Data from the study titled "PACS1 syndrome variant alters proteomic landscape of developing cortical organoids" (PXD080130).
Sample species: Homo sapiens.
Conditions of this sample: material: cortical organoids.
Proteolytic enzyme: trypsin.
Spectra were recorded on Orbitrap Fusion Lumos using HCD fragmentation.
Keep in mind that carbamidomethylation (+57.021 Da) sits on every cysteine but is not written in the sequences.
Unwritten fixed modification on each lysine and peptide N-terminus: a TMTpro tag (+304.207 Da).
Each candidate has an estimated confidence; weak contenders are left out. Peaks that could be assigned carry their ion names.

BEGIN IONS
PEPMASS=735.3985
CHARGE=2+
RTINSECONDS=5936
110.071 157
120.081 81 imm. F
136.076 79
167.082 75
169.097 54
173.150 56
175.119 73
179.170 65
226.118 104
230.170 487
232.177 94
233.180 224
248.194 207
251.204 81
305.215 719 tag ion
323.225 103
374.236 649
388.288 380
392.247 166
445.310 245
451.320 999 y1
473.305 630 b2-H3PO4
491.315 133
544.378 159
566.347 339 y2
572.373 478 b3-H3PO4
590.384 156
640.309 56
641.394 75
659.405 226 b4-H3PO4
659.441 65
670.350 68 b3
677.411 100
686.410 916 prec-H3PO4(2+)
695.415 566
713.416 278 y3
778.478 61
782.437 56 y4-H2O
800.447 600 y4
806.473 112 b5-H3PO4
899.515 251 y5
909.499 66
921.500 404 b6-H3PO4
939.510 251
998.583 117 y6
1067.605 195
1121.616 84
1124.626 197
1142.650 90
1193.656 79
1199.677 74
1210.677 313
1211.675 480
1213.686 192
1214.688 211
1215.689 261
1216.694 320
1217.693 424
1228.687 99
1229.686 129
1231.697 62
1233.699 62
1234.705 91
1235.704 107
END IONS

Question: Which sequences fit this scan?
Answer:
- S(ph)VVSFDK 99%

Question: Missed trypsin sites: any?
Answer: No missed sites.

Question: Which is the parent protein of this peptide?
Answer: Scaffold attachment factor B1 (SAFB, Q15424), residues 601 to 607.